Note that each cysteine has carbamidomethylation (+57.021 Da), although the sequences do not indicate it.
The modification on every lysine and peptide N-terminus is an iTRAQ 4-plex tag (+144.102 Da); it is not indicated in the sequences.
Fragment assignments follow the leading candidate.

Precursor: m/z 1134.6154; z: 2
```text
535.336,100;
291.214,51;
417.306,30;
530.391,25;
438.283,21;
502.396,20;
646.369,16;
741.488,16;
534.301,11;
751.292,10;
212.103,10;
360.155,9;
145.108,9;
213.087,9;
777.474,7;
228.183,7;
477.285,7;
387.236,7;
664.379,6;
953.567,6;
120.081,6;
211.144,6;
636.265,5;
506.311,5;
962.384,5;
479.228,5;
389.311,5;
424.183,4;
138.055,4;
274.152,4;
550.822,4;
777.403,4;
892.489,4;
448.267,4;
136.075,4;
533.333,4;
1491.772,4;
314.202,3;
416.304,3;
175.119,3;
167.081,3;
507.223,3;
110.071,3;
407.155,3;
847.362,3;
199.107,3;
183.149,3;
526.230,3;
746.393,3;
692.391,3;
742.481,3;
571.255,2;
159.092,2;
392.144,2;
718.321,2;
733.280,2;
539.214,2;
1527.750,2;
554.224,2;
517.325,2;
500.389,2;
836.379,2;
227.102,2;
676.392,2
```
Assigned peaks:
  120.081 F immonium
  145.108 tag ion
  183.149 int. IP-CO
  199.107 int. EP-CO
  211.144 int. IP
  212.103 int. PN
  213.087 int. PD
  227.102 int. EP
  291.214 y1
  360.155 int. PDF
  389.311 a1
  392.144 int. FED
  417.306 b1
  424.183 int. PNPD
  438.283 y2
  502.396 a2
  507.223 int. PDFF
  517.325 y3-H2O
  530.391 b2
  535.336 y3
  539.214 int. DFFE
  550.822 b7^2+
  571.255 int. PNPDF
  636.265 int. PDFFE
  646.369 y4-H2O
  664.379 y4
  718.321 int. PNPDFF
  741.488 b4
  746.393 b10^2+
  751.292 int. PDFFED
  892.489 y6
  953.567 b6
  1491.772 b10
  1527.750 y11
Leading candidate: KIPNPDFFEDLEPFK
Probability correct: 99%
Formula: C100[13C]9H162N21[15N]3O28; Theoretical neutral mass: 2267.2203 Da; Mass error: -1.8 ppm; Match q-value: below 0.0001; Neutral mass: 2267.216 Da; Order taken from the database: P3-N4, P5-D6, F8-E9

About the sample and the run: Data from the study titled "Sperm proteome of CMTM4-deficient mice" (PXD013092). The sample derives from Mus musculus. Sample conditions: material: sperm; itraq mix: Cmtm4 knockout and wild type. Enzyme used for proteolysis: trypsin. The spectra were recorded on Q Exactive.